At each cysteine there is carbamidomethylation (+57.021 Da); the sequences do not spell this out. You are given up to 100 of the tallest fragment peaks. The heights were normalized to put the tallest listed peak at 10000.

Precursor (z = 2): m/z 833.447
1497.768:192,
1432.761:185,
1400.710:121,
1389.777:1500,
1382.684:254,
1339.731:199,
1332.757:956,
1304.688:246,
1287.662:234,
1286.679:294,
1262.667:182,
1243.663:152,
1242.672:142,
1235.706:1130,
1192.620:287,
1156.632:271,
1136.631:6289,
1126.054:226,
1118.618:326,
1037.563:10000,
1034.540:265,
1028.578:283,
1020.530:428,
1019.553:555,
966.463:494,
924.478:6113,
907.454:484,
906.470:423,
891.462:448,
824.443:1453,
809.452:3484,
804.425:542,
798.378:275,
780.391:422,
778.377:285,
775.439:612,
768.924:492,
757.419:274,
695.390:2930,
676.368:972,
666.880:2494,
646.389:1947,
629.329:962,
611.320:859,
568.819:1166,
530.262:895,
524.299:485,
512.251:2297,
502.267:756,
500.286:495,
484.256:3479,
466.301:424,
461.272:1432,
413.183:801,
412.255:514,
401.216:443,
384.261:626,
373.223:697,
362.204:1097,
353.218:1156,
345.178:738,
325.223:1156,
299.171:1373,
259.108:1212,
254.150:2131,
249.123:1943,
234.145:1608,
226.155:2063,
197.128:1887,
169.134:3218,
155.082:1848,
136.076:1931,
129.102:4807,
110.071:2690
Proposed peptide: EFGPVVIDYGKVQSK (99%)
Molecular formula: C77H120N18O23; Explained intensity: 78%; Cleavages seen: 12 of 14; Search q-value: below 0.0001; Protein's organism: Homo sapiens
Assigned peaks: 129.10 = y1-H2O, 136.08 = Y immonium, 155.08 = int GP, 169.13 = int PV-CO, 197.13 = int PV, 234.15 = y2, 249.12 = a2, 254.15 = int GPV, 259.11 = b2-H2O, 345.18 = y3-NH3, 353.22 = int GPVV, 362.20 = y3, 401.22 = int FGPV, 413.18 = b4-H2O, 461.27 = y4, 502.27 = a5, 512.25 = b5-H2O, 530.26 = b5, 568.82 = y10(2+), 611.32 = b6-H2O, 629.33 = b6, 646.39 = y6, 666.88 = y12(2+), 695.39 = y13(2+), 768.92 = y14(2+), 809.45 = y7, 824.44 = p-H2O(2+), 906.47 = y8-H2O, 907.45 = y8-NH3, 924.48 = y8, 1019.55 = y9-H2O, 1020.53 = y9-NH3, 1037.56 = y9, 1118.62 = y10-H2O, 1136.63 = y10, 1235.71 = y11, 1286.68 = b12-H2O, 1287.66 = b12-NH3, 1304.69 = b12, 1332.76 = y12, 1389.78 = y13, 1432.76 = b13

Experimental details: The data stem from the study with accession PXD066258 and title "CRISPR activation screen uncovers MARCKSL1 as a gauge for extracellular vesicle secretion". The sample was sourced from Homo sapiens. Cleavage enzyme: trypsin. Fragmented using HCD.